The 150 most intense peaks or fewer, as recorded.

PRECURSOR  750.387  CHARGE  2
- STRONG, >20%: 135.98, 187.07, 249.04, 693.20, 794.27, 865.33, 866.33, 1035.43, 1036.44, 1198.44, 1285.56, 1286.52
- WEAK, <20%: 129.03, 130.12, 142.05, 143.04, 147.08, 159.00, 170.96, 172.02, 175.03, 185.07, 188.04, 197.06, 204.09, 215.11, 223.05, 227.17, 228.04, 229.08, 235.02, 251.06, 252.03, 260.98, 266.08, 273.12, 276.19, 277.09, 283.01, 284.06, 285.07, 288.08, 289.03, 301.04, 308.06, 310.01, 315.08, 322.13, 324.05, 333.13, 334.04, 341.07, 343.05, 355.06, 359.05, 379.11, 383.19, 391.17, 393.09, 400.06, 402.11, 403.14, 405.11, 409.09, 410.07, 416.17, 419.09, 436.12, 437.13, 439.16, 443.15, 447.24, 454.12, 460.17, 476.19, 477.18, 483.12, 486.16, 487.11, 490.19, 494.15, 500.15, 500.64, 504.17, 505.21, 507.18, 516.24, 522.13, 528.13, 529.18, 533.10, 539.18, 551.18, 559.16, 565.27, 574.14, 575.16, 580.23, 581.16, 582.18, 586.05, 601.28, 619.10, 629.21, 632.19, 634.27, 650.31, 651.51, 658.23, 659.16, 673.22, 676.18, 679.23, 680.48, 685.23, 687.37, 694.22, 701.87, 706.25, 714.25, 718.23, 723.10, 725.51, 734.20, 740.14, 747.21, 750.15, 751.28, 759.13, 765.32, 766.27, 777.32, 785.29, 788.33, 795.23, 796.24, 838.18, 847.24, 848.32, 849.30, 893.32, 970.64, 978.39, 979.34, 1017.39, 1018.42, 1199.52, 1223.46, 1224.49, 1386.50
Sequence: ITSYGIATWQGFR
Confidence: confident
Chemical formula: C70H102N18O19
Cleavages seen: 12 of 12
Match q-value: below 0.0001
From protein: Aldo/keto reductase (Tery_2756, Q110Y5)
Neutral mass: 1498.759 Da
What each peak is:
y1 175.03
y2 322.13
y3 379.11
y4 507.18
y5 693.20
y6 794.27
y7 865.33
y8 978.39
y9 1035.43
y10 1198.44
y11 1285.56
y12 1386.50
b2 215.11
b5 522.13
b7 706.25
y5-NH3 676.18
y7-NH3 848.32
y9-H2O 1017.39
b2-H2O 197.06
b3-H2O 284.06
b5-H2O 504.17
a2 187.07
a4 437.13
a5 494.15
imm Y 135.98
imm W 159.00
y5 iso1 694.22
y6 iso1 795.23
y7-NH3 iso1 849.30
y7 iso1 866.33
y8 iso1 979.34
y9 iso1 1036.44
y10 iso1 1199.52
y11 iso1 1286.52

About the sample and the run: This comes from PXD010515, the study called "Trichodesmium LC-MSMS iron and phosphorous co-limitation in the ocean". Material from Trichodesmium erythraeum IMS101 was analysed. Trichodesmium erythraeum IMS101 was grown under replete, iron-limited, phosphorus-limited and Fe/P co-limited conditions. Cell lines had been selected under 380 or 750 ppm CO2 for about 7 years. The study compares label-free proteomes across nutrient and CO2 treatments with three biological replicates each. Sample details: strain: IMS101. The peptides come from proteins digested with trypsin. The instrument used was Orbitrap Fusion. MS2 resolution: low (0.5 m/z tolerance).